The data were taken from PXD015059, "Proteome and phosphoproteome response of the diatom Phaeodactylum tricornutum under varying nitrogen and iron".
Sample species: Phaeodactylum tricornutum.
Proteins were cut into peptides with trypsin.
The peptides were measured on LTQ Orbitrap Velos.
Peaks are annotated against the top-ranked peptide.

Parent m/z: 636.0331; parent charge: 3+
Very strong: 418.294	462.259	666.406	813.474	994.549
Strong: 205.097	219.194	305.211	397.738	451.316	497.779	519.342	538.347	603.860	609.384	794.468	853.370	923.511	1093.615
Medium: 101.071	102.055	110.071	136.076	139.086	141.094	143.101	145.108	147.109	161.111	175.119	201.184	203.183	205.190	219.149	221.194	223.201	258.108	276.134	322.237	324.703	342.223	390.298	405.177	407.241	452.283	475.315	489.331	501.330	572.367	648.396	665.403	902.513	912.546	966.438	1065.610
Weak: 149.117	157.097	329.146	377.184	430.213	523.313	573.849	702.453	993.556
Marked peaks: 101.07 = imm(Q); 102.06 = imm(E); 205.10 = int. FG; 258.11 = int. QE; 276.13 = int. FQ; 305.21 = tag ion; 324.70 = y4-H2O^2+; 329.15 = int. QEA; 390.30 = a1; 405.18 = int. FQE; 407.24 = y5^2+; 418.29 = b1; 451.32 = y1; 501.33 = b2-H2O; 519.34 = b2; 538.35 = y2; 609.38 = y3; 648.40 = b3-H2O; 666.41 = b3; 794.47 = b4; 813.47 = y5; 912.55 = y6; 923.51 = b5; 994.55 = b6; 1093.62 = b7
Likeliest peptide: (+304.21)-LTFQEAVFGASK(+304.21)
Reliability: 99%
Mods: an iTRAQ 8-plex tag on the N-terminus and an iTRAQ 8-plex tag on K12 | Elemental formula: C74[13C]14H140N20[15N]2O24 | Explained intensity: 63% | Backbone bonds with an ion: 10 of 11 | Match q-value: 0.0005 | From protein: J domain-containing protein (PHATRDRAFT_12140, B7FY83) | Location: 130-141 | Measured neutral mass: 1905.077 Da